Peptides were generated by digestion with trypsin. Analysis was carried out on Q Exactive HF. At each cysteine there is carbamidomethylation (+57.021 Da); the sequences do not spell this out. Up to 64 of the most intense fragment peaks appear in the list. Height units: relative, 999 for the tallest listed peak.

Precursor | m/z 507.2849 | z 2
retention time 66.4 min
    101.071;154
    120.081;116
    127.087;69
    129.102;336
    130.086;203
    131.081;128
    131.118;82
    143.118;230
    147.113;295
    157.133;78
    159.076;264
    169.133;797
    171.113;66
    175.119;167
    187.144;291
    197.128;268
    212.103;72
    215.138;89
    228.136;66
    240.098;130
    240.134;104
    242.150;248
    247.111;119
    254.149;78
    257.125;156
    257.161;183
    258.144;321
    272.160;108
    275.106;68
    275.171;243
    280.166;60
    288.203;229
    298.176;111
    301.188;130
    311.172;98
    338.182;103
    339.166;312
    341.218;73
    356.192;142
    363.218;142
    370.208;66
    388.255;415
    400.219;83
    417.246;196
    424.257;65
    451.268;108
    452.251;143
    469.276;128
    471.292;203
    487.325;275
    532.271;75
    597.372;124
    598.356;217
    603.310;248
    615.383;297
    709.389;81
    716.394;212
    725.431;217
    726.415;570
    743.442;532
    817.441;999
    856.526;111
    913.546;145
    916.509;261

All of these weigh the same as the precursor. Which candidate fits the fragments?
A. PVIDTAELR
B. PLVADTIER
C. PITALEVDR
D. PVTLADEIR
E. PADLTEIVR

D, which is PVTLADEIR.

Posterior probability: 0.99
Fragment ions: 175.119 -> y1, 288.203 -> y2, 417.246 -> y3, 532.271 -> y4, 603.310 -> y5, 716.394 -> y6, 817.441 -> y7, 916.509 -> y8, 197.128 -> b2, 298.176 -> b3, 400.219 -> y3-NH3, 280.166 -> b3-H2O, 169.133 -> a2